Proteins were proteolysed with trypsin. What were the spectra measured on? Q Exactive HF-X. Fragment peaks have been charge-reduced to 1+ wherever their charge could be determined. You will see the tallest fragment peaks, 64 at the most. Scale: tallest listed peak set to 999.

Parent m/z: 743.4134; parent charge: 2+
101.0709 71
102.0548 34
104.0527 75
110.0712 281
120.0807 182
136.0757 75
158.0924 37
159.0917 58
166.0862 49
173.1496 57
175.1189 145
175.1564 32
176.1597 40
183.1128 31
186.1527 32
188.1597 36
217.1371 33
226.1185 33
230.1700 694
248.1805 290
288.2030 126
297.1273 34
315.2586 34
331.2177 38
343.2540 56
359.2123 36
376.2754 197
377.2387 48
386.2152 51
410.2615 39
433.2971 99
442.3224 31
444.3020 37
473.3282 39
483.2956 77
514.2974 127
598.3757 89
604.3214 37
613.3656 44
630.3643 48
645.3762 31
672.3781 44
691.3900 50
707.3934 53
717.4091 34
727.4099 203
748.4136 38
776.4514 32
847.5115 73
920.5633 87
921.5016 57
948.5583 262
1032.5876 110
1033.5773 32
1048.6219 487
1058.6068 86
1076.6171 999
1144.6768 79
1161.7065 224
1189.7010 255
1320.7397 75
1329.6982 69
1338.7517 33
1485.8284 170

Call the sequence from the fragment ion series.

Precursor: m/z 743.4134; charge: 2+; neutral mass: 1484.812 Da.

b series, read from the N-terminus, starting from a proton (1.007):
b1 359.2123: +358.2050 = E with the terminal +229.16
b3 847.5115: +488.2992 = perhaps K(+229.16) + M (order unknown)
b4 948.5583: +101.0468 = T
b5 1076.6171: +128.0588 = Q
b6 1189.7010: +113.0839 = L/I
b7 1320.7397: +131.0387 = M
Last b -> MH+ - H2O (whole peptide): 147.07 = F

From these steps alone: (tmt)-E[488.2992 Da]TQLMF. L = Leu or Ile.

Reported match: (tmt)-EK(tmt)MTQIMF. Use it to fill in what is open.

488.2992 = K(tmt)M (calculated 488.298)
Peptide mass: 1484.814 Da (calculated).

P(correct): 98%
Assignments: 1076.6171: b5; 230.1700: tag ion; 1048.6219: a5; 948.5583: b4; 1189.7010: b6; 1161.7065: a6; 120.0807: F immonium; 1485.8284: precursor; 920.5633: a4; 1058.6068: b5-H2O; 104.0527: M immonium; 1320.7397: b7; 847.5115: b3; 101.0709: Q immonium; 166.0862: y1; 331.2177: a1; 359.2123: b1; 102.0548: E immonium; 297.1273: y2